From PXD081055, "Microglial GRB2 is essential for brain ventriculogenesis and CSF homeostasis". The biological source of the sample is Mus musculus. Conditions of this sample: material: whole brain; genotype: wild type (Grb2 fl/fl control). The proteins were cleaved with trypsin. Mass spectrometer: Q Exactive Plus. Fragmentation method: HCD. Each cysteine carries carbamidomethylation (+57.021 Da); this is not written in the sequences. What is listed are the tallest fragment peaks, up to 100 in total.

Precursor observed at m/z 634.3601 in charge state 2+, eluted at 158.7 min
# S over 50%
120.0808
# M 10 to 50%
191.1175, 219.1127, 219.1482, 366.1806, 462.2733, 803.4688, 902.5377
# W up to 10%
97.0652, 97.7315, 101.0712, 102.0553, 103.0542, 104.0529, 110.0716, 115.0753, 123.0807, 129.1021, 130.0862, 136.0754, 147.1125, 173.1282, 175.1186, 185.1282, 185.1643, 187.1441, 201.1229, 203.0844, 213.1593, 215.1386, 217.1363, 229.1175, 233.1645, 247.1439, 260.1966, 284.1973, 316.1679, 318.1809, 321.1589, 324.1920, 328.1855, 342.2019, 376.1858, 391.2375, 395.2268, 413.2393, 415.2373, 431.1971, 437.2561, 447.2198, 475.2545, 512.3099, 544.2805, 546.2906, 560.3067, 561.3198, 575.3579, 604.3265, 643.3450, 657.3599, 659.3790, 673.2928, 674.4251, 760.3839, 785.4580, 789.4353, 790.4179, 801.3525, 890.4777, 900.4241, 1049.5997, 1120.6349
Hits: {"FAFVEVIAMIK": "firm, 99%"}
PTMs: none
Error: +0.8 ppm
Backbone bonds with an ion: 10 of 10
From protein: Cytoplasmic FMR1-interacting protein 2 (Cyfip2, Q5SQX6)
Observed mass: 1266.706 Da
Stretches of unproven order: none
Labelled peaks:
y1 147.1125
y2 260.1966
y3 391.2375
y4 462.2733
y5 575.3579
y6 674.4251
y7 803.4688
y8 902.5377
y9 1049.5997
y10 1120.6349
b2 219.1127
b3 366.1806
y1-H2O 129.1021
y1-NH3 130.0862
y7-H2O 785.4580
a2 191.1175
int IA 185.1282
int VI-CO 185.1643
int VE-CO 201.1229
int AM 203.0844
int VI 213.1593
int FV-CO 219.1482
int VE 229.1175
int FV 247.1439
int VIA 284.1973
int IAM 316.1679
int AFV 318.1809
int EVI-H2O 324.1920
int VEV 328.1855
int EVI 342.2019
int FVE 376.1858
int EVIA 413.2393
int VIAM 415.2373
int AFVE 447.2198
int FVEV 475.2545
E immonium 102.0553
M immonium 104.0529
F immonium 120.0808